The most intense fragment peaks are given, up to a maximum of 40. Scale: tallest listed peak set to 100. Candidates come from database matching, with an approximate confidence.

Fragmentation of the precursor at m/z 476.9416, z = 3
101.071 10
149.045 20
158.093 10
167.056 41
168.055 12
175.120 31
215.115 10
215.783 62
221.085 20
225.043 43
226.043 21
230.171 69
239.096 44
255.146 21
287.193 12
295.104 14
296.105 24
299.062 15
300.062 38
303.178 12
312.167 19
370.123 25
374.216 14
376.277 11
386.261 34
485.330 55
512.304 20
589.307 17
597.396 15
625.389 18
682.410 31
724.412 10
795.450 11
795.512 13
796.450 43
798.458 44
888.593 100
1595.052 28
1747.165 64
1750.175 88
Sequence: (tmt)-GVVVAGQSQAGAR [near certain, 99%]
Elemental formula: C57[13C]4H106N19[15N]O19; Calculated mass: 1427.8048 Da; Bonds covered: 7 of 12; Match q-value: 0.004; From protein: Ataxin-1-like (ATXN1L, P0C7T5); Position in protein: 48-60
Assignments: 175.12 is y1 | 303.18 is y3 | 374.22 is y4 | 589.31 is y6 | 287.19 is b1 | 386.26 is b2 | 485.33 is b3 | 158.09 is y1-NH3 | 101.07 is immonium Q | 230.17 is cleaved tag

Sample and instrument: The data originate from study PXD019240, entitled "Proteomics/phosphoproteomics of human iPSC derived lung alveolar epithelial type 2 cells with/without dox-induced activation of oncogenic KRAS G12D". Sample organism: Homo sapiens. Sample conditions: strain: iPSC line with NKX2-1 GFP and SFTPC tdTomato reporters; material: iPSC-derived alveolar epithelial type 2 cells; genotype: doxycycline-inducible KRAS G12D in AAVS1; extract: whole proteome; tmt mix: doxycycline vs vehicle. Digestion of the proteins employed trypsin. The spectra were recorded on Q Exactive HF-X. Fragments with a clear isotope pattern were recalculated as singly charged ions.